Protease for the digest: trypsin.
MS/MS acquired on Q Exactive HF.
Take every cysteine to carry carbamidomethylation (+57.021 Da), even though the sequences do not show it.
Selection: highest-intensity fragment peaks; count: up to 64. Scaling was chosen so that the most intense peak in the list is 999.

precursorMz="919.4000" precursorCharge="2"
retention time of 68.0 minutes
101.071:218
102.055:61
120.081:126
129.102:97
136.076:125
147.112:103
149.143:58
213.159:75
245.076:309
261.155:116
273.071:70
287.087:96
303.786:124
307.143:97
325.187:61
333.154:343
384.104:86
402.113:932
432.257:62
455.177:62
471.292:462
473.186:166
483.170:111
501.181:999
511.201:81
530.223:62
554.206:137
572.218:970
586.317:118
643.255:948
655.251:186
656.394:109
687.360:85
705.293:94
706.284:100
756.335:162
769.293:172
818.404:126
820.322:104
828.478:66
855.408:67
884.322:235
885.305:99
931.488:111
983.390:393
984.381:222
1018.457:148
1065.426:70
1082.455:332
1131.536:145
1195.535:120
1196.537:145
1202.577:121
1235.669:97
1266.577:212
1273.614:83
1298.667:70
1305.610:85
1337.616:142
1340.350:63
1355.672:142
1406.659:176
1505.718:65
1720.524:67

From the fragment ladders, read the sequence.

Converting the precursor at m/z 919.4000 (2+) to neutral mass gives 1836.785 Da.

y ions read from the C-terminal end; the starting point is water plus a proton (19.018):
y1 147.112: +128.094 = K
y2 307.143: +160.031 = C(+57.02)
y4 511.201: +204.058 = a gap (could be G + M(+15.99), in either order)
y6 655.251: +144.050 = a gap (could be G + S, in either order)
y7 769.293: +114.042 = N
y8 884.322: +115.029 = D
y9 983.390: +99.068 = V
y10 1082.455: +99.065 = V
y11 1195.535: +113.080 = L/I
y12 1266.577: +71.042 = A
y13 1337.616: +71.039 = A
MH+ exceeds the last y ion by 500.18, corresponding to unidentified residues

We read the b series from the N-terminus, starting from a proton (1.007):
b? 273.071: +272.064 = unidentified residues
b? 402.113: +129.042 = E
b? 501.181: +99.068 = V
b? 572.218: +71.037 = A
b? 643.255: +71.037 = A
b? 756.335: +113.080 = L/I
b? 855.408: +99.073 = V

Reading, N- to C-terminus: [272.064 Da]EVAALVVDN[144.050 Da][204.058 Da]CK (unresolved stretches are given as masses). L stands for leucine or isoleucine, which have the same mass.

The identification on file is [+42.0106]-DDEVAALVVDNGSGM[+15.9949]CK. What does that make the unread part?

272.064 = [+42.0106]-DD (calculated 272.064)
144.050 = GS (calculated 144.053)
204.058 = GM[+15.9949] (calculated 204.057)
Total: 1836.787 Da calculated, 1836.785 Da from the precursor.

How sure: 99%
Fragment assignments: 102.055 imm. E | 129.102 y1-H2O | 147.112 y1 | 213.159 int LV | 245.076 a2 | 273.071 b2 | 307.143 y2 | 384.104 b3-H2O | 402.113 b3 | 473.186 a4 | 483.170 b4-H2O | 501.181 b4 | 511.201 y4 | 554.206 b5-H2O | 572.218 b5 | 643.255 b6 | 655.251 y6 | 705.293 y7-CH4SO | 756.335 b7 | 769.293 y7 | 820.322 y8-CH4SO | 855.408 b8 | 884.322 y8 | 983.390 y9 | 1018.457 y10-CH4SO | 1065.426 y10-NH3 | 1082.455 y10 | 1131.536 y11-CH4SO | 1195.535 y11 | 1196.537 y11 13C | 1202.577 y12-CH4SO | 1266.577 y12 | 1273.614 y13-CH4SO | 1337.616 y13